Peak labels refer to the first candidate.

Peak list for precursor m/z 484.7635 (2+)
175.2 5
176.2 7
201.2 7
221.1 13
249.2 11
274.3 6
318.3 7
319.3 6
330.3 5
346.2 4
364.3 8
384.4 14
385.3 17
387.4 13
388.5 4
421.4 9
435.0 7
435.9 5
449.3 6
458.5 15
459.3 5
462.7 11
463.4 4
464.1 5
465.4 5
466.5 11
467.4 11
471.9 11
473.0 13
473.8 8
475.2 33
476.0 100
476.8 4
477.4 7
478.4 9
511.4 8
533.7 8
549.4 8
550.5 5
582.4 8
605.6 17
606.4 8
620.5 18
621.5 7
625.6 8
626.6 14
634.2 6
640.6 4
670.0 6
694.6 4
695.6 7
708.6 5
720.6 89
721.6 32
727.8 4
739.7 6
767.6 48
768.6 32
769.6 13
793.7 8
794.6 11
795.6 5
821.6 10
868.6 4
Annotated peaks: 175.2: y1 +R | 274.3: y2 +V | 387.4: y3 +L | 458.5: y4 +A | 605.6: y5 +F | 720.6: y6 +D | 821.6: y7 +T | 249.2: b2 +FT | 364.3: b3 +D | 511.4: b4 +F | 582.4: b5 +A | 695.6: b6 +L | 794.6: b7 +V | 346.2: b3-H2O | 476.0: parent-H2O++ | 388.5: y3 isotope | 459.3: y4 isotope | 606.4: y5 isotope | 721.6: y6 isotope | 795.6: b7 isotope
Peptide candidates:
1. FTDFALVR: 99%
Calculated monoisotopic mass: 967.5127 Da
Observed mass: 967.512 Da

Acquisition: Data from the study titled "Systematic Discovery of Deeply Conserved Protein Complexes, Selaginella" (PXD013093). The sample was prepared from Selaginella moellendorffii. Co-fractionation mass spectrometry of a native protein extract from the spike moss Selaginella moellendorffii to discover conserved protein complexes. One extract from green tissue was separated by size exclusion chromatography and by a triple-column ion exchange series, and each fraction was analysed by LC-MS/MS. Conditions of this sample: run type: fraction series; material: green tissue; extract: native protein extract, size exclusion chromatography; fraction: SEC fraction 05. Proteolysis: trypsin. The measurements were made on Orbitrap Fusion Lumos. Expect fragment mass errors of up to 0.5 m/z.